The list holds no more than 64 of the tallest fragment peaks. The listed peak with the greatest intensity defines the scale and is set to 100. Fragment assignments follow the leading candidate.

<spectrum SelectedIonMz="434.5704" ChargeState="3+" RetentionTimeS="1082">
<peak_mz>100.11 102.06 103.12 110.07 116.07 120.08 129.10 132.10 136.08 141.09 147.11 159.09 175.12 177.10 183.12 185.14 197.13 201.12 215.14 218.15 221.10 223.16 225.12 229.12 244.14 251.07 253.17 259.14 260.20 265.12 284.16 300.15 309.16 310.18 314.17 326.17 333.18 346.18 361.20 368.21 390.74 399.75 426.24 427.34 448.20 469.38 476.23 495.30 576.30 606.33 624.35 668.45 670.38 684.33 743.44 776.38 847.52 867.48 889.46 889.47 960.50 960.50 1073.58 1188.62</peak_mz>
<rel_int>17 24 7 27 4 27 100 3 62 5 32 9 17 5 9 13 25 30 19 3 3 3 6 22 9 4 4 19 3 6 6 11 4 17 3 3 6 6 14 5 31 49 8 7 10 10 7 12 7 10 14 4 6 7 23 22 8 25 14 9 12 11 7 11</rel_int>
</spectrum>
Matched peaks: y1 = 147.11, b2 = 229.12, y7 = 776.38, y8 = 889.46, y9 = 960.50, y11 = 1188.62, y4 = 448.20, y5 = 576.30, y10 = 1073.58, y3 = 333.18
Peptide call: IDLALAEKN[Deamidated]GEK (0.99)
Precursor error: +1.5 ppm
Intensity explained: 16%
Cleavages seen: 9 of 11
Observed mass: 1300.689 Da
Order not fixed by the main ion series: A6-E7, G10-E11

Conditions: Protein cleavage by trypsin.